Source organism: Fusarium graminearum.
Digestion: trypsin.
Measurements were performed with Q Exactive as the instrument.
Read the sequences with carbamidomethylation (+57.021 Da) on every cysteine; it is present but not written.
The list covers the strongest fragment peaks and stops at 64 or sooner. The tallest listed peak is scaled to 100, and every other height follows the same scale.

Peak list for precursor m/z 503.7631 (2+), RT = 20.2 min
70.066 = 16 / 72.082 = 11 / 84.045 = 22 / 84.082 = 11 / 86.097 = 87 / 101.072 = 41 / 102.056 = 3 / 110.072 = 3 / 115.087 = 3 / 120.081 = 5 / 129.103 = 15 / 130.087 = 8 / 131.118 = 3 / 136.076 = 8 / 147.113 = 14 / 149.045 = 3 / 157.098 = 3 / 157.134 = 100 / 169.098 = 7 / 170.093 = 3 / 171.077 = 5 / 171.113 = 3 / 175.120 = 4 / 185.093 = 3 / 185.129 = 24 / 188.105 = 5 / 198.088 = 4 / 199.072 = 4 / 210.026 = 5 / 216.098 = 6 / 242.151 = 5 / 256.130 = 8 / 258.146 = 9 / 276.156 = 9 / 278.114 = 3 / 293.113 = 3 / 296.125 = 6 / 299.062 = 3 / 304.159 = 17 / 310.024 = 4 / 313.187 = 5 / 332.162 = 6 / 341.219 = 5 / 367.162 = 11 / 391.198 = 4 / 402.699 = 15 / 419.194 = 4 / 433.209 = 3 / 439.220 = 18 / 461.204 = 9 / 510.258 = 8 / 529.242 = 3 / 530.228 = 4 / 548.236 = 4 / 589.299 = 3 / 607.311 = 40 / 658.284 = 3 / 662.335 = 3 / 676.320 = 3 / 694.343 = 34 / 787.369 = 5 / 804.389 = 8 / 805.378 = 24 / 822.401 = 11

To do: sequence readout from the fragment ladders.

Precursor (2+) at m/z 503.7631: neutral mass 1005.512 Da.

y series (read from the C-terminus; start 19.018, water plus a proton):
y1 147.113: +128.095 = K
y2 276.156: +129.043 = E
y3 439.220: +163.064 = Y
y4 510.258: +71.038 = A
y5 607.311: +97.053 = P
y6 694.343: +87.032 = S
y7 822.401: +128.058 = Q
End of the y ladder to MH+: 184.12 = a mass that would fit A + L/I

b ladder, starting at 1.007 for a proton, read from the N-terminus:
b2 185.129: +184.122 = a mass that would fit A + L/I
b3 313.187: +128.058 = Q

Result: [184.122]QSPAYEK, incomplete where a mass is shown.

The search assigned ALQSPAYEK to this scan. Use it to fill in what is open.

AL accounts for the 184.122 gap (calc. 184.121).
Whole peptide: calculated 1005.513 Da, measured 1005.512.

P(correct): 99%
Matched peaks:
mz,ion
70.066,P immonium
84.045,E-H2O immonium
84.082,K-NH3 immonium
86.097,L/I immonium
101.072,Q immonium
102.056,E immonium
129.103,y1-H2O
130.087,y1-NH3
136.076,Y immonium
147.113,y1
157.098,int SP-CO
157.134,a2
169.098,int PA
185.093,int SP
185.129,b2
188.105,int QS-CO
198.088,int QS-H2O
216.098,int QS
242.151,int LQ
256.130,int SPA
258.146,y2-H2O
276.156,y2
293.113,int YE
304.159,y5^2+
313.187,b3
332.162,int PAY
402.699,y7-H2O^2+
419.194,int SPAY
439.220,y3
461.204,int PAYE
510.258,y4
589.299,y5-H2O
607.311,y5
694.343,y6
804.389,y7-H2O
805.378,y7-NH3
822.401,y7